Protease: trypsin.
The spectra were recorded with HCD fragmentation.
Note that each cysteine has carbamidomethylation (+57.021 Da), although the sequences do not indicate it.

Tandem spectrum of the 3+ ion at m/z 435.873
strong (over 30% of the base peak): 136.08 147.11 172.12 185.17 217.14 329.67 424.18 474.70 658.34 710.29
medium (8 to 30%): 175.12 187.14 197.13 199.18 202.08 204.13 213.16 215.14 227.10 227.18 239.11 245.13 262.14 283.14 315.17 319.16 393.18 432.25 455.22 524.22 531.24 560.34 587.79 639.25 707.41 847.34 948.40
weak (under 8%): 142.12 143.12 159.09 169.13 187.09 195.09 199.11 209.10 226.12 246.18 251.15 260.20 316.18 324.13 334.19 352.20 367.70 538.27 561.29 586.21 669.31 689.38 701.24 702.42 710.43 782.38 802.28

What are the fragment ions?
147.11,y1
262.14,y2
393.18,y3
524.22,y4
639.25,y5
710.29,y6
847.34,y7
424.18,y7^2+
948.40,y8
474.70,y8^2+
531.24,y9^2+
587.79,y10^2+
245.13,b2
334.19,b6^2+
782.38,b7
217.14,a2
324.13,HAD internal
352.20,LTH internal

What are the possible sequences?
MILTHADMMDK
How sure: 0.99

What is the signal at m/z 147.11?
Peak at m/z 147.11, assigned y1: the last residue (K), charge 1+.

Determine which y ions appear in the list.
y1, y2, y3, y4, y5, y6, y7, y8, y9 and y10.

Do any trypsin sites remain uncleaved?
Missed cleavages: none.